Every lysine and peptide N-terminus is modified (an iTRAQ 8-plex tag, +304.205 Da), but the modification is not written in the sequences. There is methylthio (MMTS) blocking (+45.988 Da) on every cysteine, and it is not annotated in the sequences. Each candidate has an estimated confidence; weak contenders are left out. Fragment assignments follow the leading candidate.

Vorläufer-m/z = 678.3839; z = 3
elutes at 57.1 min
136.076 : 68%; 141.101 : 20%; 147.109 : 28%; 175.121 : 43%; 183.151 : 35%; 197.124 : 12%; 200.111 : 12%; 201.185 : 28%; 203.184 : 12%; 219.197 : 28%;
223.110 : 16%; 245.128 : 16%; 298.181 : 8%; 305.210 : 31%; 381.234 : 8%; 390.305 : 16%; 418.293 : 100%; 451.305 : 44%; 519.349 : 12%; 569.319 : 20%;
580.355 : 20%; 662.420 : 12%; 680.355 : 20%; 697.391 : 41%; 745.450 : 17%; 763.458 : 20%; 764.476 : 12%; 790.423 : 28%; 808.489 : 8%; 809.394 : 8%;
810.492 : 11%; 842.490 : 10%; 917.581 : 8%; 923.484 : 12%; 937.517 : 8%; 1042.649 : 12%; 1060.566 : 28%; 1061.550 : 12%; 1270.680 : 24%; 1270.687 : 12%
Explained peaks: immonium Y = 136.076, y1 = 175.121, y3^2 = 200.111, internal-PF = 245.128, a1 = 390.305, b1 = 418.293, y5 = 569.319, b3 = 662.420, y6-NH3 = 680.355, y6 = 697.391, b4-H2O = 745.450, b4 = 763.458, b7-H2O = 1042.649, y9 = 1060.566, y11 = 1270.687
Match: LPFTPLSYIQGLSHR (confidence 0.99)
Calculated monoisotopic mass: 2032.1413 Da | Precursor mass error: -5.6 ppm | Cleavages seen: 8 of 14 | Source protein: Calcium load-activated calcium channel (TMCO1, Q9UM00) | Location: 168-182 | Neutral mass: 2032.130 Da | Residues the ladder does not order: P2-F3, P5-L6, S7-I9, G11-L12, S13-H14

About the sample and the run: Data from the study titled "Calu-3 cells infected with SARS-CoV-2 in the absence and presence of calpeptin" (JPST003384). Organism of origin: Homo sapiens. The sample was digested using trypsin. Acquisition instrument: TripleTOF 5600.